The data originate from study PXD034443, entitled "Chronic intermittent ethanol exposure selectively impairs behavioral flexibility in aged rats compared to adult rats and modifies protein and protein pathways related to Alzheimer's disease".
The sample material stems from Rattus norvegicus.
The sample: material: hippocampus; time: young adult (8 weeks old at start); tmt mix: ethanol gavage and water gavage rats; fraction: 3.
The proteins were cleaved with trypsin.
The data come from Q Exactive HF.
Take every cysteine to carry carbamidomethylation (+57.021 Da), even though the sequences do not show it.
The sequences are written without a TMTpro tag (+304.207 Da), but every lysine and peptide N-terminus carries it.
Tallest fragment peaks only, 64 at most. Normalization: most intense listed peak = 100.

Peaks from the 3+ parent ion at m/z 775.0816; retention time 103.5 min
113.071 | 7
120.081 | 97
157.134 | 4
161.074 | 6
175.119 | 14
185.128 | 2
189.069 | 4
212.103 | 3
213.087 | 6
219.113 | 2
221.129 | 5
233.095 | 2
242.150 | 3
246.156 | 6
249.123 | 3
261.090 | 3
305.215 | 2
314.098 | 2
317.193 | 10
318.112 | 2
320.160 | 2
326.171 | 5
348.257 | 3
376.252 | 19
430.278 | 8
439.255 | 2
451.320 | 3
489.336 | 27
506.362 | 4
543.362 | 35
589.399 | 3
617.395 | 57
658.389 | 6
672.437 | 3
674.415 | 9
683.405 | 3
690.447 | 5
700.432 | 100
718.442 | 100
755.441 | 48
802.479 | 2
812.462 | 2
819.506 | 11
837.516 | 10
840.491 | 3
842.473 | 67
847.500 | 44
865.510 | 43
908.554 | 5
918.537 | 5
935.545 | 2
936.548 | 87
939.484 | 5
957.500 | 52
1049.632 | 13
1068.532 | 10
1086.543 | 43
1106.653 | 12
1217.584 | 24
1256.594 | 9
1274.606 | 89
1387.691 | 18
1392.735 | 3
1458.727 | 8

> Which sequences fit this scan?
ALQTFAIGMEDSPDLLAAR [very strong, 99%]

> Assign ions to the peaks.
175.12 = y1, 246.16 = y2, 317.19 = y3, 430.28 = y4, 543.36 = y5, 658.39 = y6, 755.44 = y7, 842.47 = y8, 957.50 = y9, 1086.54 = y10, 1217.58 = y11, 1274.61 = y12, 1387.69 = y13, 1458.73 = y14, 376.25 = b1, 489.34 = b2, 617.40 = b3, 718.44 = b4, 865.51 = b5, 936.55 = b6, 1049.63 = b7, 1106.65 = b8, 939.48 = y9-18, 1068.53 = y10-18, 1256.59 = y12-18, 700.43 = b4-18, 847.50 = b5-18, 918.54 = b6-18, 348.26 = a1, 589.40 = a3, 690.45 = a4, 837.52 = a5, 908.55 = a6, 157.13 = int. AI-28, 161.07 = int. GM-28, 185.13 = int. AI, 189.07 = int. GM, 213.09 = int. PD, 219.11 = int. FA, 221.13 = int. TF-28, 233.10 = int. ME-28, 242.15 = int. LQ, 249.12 = int. TF, 261.09 = int. ME, 318.11 = int. GME, 320.16 = int. TFA, 326.17 = int. PDL, 439.26 = int. PDLL, 120.08 = imm F, 305.22 = cleaved tag

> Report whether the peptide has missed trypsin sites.
The peptide contains none.

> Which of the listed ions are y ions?
y1, y2, y3, y4, y5, y6, y7, y8, y9, y10, y11, y12, y13 and y14.

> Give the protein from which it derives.
Asparagine synthetase [glutamine-hydrolyzing] (Asns, P49088), residues 282 to 300.

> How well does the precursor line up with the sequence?
The theoretical value, m/z 775.0811, yields a relative error of +0.7 ppm.